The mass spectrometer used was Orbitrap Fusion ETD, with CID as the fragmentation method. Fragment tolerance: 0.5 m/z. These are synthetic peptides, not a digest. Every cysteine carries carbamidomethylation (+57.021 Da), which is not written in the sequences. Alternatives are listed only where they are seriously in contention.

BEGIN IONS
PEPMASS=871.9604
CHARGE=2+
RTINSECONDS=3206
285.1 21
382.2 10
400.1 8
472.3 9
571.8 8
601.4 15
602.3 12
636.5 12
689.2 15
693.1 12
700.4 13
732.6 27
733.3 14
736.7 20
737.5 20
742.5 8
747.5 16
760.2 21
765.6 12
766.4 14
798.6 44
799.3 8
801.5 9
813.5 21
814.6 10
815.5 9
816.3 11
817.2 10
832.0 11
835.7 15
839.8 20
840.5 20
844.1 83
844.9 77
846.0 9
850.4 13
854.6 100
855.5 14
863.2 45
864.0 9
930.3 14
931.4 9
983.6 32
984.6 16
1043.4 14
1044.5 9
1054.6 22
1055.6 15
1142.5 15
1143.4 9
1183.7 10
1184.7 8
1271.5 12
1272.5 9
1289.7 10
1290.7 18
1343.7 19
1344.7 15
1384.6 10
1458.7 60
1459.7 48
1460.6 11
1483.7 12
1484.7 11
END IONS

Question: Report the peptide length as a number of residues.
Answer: Its length is 15 residues.

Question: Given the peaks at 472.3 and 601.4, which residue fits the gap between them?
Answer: Gap of 129.1 observed, consistent with residue mass 129.0 for glutamate (E).

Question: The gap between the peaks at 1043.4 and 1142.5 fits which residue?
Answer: Difference 99.1, in line with valine (V) (residue mass 99.1).

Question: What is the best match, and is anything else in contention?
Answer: FHDCEAGLLVELVLK (almost certain, 99%)

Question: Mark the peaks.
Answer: 285.1 (b2), 382.2 (b3-H2O), 400.1 (b3), 472.3 (y4), 571.8 (b10²⁺), 601.4 (y5), 689.2 (b5), 700.4 (y6), 742.5 (b13²⁺), 760.2 (b6), 798.6 (y14²⁺), 813.5 (y7), 814.6 (y7+i), 863.2 (p-H2O²⁺), 930.3 (b8), 931.4 (b8+i), 983.6 (y9), 984.6 (y9+i), 1043.4 (b9), 1044.5 (b9+i), 1054.6 (y10), 1055.6 (y10+i), 1142.5 (b10), 1143.4 (b10+i), 1183.7 (y11), 1184.7 (y11+i), 1271.5 (b11), 1272.5 (b11+i), 1343.7 (y12), 1344.7 (y12+i), 1384.6 (b12), 1458.7 (y13), 1459.7 (y13+i), 1483.7 (b13), 1484.7 (b13+i)

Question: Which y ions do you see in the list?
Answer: y4, y5, y6, y7, y9, y10, y11, y12, y13 and y14.

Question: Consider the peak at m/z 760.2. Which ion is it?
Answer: The signal at m/z 760.2 is annotated b6: the first 6 residues (FHDCEA), charge 1+.